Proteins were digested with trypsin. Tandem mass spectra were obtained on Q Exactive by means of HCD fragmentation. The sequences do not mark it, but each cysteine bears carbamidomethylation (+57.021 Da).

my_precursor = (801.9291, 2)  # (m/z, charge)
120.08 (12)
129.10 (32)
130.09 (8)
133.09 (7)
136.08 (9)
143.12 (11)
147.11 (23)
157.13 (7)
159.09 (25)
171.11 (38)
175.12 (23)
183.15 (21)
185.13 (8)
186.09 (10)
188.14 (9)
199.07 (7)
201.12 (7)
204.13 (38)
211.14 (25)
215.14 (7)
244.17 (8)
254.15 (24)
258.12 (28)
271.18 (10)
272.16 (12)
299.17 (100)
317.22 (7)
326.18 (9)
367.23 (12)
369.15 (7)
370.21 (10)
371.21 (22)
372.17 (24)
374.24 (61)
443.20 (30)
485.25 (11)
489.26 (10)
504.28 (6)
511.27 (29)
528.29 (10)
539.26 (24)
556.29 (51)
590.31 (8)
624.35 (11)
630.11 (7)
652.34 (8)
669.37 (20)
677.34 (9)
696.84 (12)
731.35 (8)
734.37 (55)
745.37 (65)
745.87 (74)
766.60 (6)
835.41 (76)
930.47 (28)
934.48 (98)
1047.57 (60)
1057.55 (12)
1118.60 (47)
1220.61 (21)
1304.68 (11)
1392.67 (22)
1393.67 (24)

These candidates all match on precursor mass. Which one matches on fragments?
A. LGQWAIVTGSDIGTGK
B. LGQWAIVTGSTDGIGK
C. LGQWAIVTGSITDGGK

B
For the b and y ions, the match counts are 15 for A, 18 for B and 15 for C.

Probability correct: 99%
Annotation: y1 (147.11), y2 (204.13), y3 (317.22), y4 (374.24), y5 (489.26), y6 (590.31), y7 (677.34), y8 (734.37), y9 (835.41), y10 (934.48), y11 (1047.57), y12 (1118.60), y13 (1304.68), b2 (171.11), b3 (299.17), b4 (485.25), b5 (556.29), b6 (669.37), y1-H2O (129.10), y1-NH3 (130.09), b5-NH3 (539.26), b6-NH3 (652.34), a2 (143.12), a3 (271.18), a5 (528.29), internal AI-CO (157.13), internal AI (185.13), internal GQ (186.09), internal VT (201.12), internal WA (258.12), internal WAI (371.21), internal GQW (372.17), internal GQWA (443.20), Imm-W (159.09)